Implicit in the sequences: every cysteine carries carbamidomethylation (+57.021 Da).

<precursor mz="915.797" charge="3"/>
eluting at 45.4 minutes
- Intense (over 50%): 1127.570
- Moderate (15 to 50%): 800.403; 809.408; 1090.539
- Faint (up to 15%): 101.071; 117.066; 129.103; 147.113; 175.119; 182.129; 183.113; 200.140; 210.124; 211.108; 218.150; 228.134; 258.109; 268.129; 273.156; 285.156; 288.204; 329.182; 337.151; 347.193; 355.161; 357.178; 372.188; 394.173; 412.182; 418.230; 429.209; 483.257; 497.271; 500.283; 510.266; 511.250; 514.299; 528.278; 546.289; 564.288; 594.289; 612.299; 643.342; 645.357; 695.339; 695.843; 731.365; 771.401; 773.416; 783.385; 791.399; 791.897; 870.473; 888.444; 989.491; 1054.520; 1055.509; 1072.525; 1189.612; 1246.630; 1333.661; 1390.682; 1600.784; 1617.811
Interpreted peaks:
ion	m/z
y1	147.11
y2	218.15
y3	347.19
y4	418.23
y5	546.29
y6	645.36
y7	773.42
y8	888.44
y9	989.49
y10	1090.54
y11	1189.61
y12	1246.63
y13	1333.66
y14	1390.68
y14++	695.84
y16	1617.81
y16++	809.41
y1-H2O	129.10
y2-H2O	200.14
y3-H2O	329.18
y5-H2O	528.28
y10-H2O	1072.53
y16-NH3	1600.78
y16-H2O++	800.40
int. QVG	285.16
int. QVGS	372.19
imm. Q	101.07
ID: (+43.01)-Q(+0.98)VSWLREGKQVGSGVTTDQVQAEAK - strong, 85% or none of these - very weak, 15%
Modified residues: carbamylation on the N-terminus and deamidation on Q1 | Molecular formula: C116H189N35O42 | Calculated mass: 2744.3729 Da | Explained intensity: 45% | Backbone bonds with an ion: 15 of 24 | From protein: Immunoglobulin heavy constant mu (IGHM, P01871) | Taxon: Homo sapiens | Observed mass: 2744.369 Da | Residues the ladder does not order: Q1-K9, Q10-V11

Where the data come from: The sample was sourced from Homo sapiens. Recorded for this sample: material: saliva; clinical group: healthy; fraction: 3. Precursors were fragmented using HCD.